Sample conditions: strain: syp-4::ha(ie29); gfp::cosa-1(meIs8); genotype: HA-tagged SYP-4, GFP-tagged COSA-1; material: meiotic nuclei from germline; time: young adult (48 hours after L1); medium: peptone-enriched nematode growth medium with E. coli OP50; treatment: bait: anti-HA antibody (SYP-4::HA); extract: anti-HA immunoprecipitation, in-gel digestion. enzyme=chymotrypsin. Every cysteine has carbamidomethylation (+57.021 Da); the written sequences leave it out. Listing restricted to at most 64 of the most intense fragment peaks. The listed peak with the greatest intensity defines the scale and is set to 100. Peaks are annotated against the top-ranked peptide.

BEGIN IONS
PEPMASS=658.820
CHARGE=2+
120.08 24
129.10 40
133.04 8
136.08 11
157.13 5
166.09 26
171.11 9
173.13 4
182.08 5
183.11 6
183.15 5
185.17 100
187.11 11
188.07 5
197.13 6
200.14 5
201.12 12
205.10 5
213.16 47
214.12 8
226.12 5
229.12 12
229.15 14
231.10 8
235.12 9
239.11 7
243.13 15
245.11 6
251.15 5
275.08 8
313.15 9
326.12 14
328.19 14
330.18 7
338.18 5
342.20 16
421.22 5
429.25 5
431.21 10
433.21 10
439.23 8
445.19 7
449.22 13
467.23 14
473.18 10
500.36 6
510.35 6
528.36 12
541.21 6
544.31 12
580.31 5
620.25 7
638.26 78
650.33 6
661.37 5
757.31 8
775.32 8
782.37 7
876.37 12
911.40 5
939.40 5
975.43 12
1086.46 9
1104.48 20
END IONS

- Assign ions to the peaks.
  166.09: y1 +F; 326.12: y2 +C; 541.21: y5 +TGG; 638.26: y6 +P; 775.32: y7 +H; 876.37: y8 +T; 975.43: y9 +V; 1104.48: y10 +E; 213.16: b2 +VL; 342.20: b3 +E; 620.25: y6-H2O; 757.31: y7-H2O; 1086.46: y10-H2O; 661.37: b6-H2O; 185.17: a2; 173.13: internal VT-CO; 183.11: internal VT-H2O; 201.12: internal VT; 229.12: internal EV; 235.12: internal HP; 239.11: internal TH; 243.13: internal LE; 275.08: internal GGC; 313.15: internal PTGG; 338.18: internal VTH; 467.23: internal EVTH; 473.18: internal PTGGC; 120.08: immonium F; 133.04: immonium C(cam)

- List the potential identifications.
  VLEVTHPTGGCF
Certainty: near certain, 99%
Competing matches: none

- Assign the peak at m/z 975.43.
  The ion y9 accounts for m/z 975.43: the last 9 residues (VTHPTGGCF), charge 1+.